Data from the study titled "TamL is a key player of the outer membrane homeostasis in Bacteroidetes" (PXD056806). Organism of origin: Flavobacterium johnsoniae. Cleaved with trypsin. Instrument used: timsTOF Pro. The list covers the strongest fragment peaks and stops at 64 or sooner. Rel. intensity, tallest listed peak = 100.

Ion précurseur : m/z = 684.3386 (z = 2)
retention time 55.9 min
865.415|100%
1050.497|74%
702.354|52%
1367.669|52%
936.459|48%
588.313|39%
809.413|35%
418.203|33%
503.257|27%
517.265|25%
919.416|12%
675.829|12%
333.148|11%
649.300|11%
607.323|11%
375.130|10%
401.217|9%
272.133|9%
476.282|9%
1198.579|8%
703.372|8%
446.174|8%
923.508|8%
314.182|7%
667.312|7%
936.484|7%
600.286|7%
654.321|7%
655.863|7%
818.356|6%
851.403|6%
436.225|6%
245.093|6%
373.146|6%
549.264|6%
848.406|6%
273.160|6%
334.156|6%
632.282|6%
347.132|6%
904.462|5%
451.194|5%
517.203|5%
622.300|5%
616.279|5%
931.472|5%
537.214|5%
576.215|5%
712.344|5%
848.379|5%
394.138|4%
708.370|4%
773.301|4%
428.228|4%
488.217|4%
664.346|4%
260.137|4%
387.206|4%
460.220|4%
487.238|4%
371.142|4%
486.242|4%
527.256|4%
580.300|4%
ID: GIFNAYNAVENR - 0.99
Calculated monoisotopic mass: 1366.6630 Da; Precursor mass error: -0.2 ppm; Explained intensity: 62%; Bond coverage: 7 of 11; Termini: one end was not made by the enzyme
Peaks accounted for: y3 = 418.203, y4 = 517.265, y5 = 588.313, y6 = 702.354, y7 = 865.415, y8 = 936.459, y9 = 1050.497, b5 = 503.257, b8 = 851.403, y2-NH3 = 272.133, y7-NH3 = 848.379, y8-NH3 = 919.416, y8-NH3++ = 460.220, b5-NH3 = 486.242, b6-NH3 = 649.300, prec-NH3++ = 675.829, prec = 1367.669